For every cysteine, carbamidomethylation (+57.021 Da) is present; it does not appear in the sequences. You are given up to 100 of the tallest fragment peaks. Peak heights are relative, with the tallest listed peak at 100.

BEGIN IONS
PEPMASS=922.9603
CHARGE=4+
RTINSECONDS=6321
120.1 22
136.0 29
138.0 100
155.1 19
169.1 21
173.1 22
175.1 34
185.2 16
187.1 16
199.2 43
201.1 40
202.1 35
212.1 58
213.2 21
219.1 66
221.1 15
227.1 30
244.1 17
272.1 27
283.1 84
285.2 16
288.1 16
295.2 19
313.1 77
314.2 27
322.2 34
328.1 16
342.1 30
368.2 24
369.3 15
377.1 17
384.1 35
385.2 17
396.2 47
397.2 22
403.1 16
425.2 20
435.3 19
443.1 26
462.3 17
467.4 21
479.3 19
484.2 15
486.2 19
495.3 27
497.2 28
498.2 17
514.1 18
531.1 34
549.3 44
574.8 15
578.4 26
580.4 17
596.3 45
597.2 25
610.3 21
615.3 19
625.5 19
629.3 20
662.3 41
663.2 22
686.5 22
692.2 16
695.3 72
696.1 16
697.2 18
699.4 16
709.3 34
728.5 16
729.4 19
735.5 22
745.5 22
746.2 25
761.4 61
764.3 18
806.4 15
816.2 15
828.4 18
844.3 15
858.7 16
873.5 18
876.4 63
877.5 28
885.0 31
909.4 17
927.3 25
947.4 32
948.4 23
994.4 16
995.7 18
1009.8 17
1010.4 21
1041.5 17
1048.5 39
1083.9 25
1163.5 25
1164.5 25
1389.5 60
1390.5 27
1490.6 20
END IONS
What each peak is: 175.1: y1 +R, 322.2: y2 +F, 435.3: y3 +I, 549.3: y4 +N, 662.3: y5 +L, 761.4: y6 +V, 876.4: y7 +D, 947.4: y8 +A, 1048.5: y9 +T, 1163.5: y10 +D, 1389.5: y12 +PE, 695.3: y12++, 1490.6: y13 +T, 219.1: b2 +AM[+15.9949], 531.1: b5 +PNT, 828.4: b8 +PSL, 927.3: b9 +V, 1041.5: b10 +N, 994.4: b20++, 514.1: b5-NH3, 697.2: b7-H2O, 288.1: a3, 120.1: imm(F), 663.2: y5 13C, 877.5: y7 13C, 948.4: y8 13C, 1390.5: y12 13C
Best hit: AM[+15.9949]PNTPSLVNAGM[+15.9949]TSVTPNALVTPEDTADVLNIFR
Probability: 0.99
Not ruled out: n/a
Formula: C158H258N42O55S2
Precursor error: -0.1 ppm
Bonds covered: 18 of 34
Stretches of unproven order: A1-M2, P3-T5, P6-L8, A11-A20, L21-V22, P24-E25

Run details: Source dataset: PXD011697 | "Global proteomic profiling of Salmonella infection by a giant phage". The sample material stems from Salmonella phage SPN3US. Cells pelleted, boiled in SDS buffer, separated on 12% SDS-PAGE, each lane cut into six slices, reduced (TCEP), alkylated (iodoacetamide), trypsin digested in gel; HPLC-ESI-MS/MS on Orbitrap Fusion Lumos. Sample details: material: cells; medium: M9CA medium with glucose. The protein sample was treated with trypsin for digestion. Tandem mass spectra were obtained on Orbitrap Fusion Lumos. MS2 resolution: low (0.5 m/z tolerance).